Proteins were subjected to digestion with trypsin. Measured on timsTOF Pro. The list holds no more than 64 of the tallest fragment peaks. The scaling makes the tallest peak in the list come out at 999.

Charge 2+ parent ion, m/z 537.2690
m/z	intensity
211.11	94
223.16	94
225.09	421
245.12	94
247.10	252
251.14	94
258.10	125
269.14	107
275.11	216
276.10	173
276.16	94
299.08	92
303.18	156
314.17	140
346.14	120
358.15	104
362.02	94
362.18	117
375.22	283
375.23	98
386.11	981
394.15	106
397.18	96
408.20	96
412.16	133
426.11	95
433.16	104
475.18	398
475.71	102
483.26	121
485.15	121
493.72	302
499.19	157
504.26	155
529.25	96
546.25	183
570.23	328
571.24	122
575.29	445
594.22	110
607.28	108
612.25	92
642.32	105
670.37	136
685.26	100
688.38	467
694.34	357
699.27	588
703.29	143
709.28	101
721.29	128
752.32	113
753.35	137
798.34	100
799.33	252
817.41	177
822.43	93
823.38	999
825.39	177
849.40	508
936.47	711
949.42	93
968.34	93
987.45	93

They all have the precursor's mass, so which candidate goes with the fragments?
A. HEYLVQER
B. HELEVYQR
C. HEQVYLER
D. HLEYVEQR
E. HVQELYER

The answer is D.

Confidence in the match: firm, 99%
Fragment matches: y6 at 823.38, y7 at 936.47, y5 at 694.34, y2 at 303.18, b6-H2O at 753.35, b3-H2O at 362.18, b5 at 642.32, a2 at 223.16, b2 at 251.14